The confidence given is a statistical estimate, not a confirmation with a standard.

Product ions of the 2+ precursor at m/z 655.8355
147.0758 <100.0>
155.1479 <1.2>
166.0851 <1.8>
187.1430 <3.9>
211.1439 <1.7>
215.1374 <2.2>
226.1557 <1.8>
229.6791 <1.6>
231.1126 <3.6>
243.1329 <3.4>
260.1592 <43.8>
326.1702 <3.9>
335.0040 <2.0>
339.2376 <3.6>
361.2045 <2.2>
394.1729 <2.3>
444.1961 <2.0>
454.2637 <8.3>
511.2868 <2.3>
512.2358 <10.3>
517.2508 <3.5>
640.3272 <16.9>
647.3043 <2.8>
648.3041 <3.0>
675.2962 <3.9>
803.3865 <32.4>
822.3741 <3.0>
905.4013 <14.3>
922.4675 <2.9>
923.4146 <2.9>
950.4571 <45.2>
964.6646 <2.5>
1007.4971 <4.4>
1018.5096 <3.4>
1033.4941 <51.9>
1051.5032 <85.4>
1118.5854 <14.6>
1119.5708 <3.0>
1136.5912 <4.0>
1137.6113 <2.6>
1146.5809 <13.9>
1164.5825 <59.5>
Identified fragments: 147.0758 y1 | 260.1592 y2 | 361.2045 y3 | 226.1557 b2 | 339.2376 b3 | 454.2637 b4 | 511.2868 b5 | 640.3272 b6 | 803.3865 b7 | 950.4571 b8 | 1051.5032 b9 | 1164.5825 b10 | 243.1329 y2-NH3 | 1033.4941 b9-H2O | 517.2508 b9-H2O²⁺ | 1146.5809 b10-H2O | 922.4675 a8 | 1136.5912 a10 | 187.1430 internal TL-CO | 211.1439 internal PL | 215.1374 internal TL | 326.1702 internal PLD | 512.2358 internal PLDGE | 675.2962 internal PLDGEY
Possible peptides: {"KPLDGEYFTLQ": "99%"}
Theoretical neutral mass: 1309.6554 Da
Mass error: +0.8 ppm
Explained intensity: 88%
Backbone bonds with an ion: 9 of 10
Protein match: Cellular tumor antigen p53 (TP53, P04637)
Organism: Homo sapiens
Observed mass: 1309.656 Da
Order taken from the database: K1-P2

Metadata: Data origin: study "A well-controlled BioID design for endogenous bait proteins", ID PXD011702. Material from Homo sapiens was analysed. Sample conditions: strain: HCT116; material: cells; treatment: doxorubicin and biotin; dose: doxorubicin 1 µM; biotin 50 µM; time: 24 h; medium: McCoy's 5A with dialyzed FBS; extract: streptavidin enrichment of biotinylated proteins. The proteins were cleaved with trypsin. Acquired on Q Exactive. Fragments with a clear isotope pattern were recalculated as singly charged ions.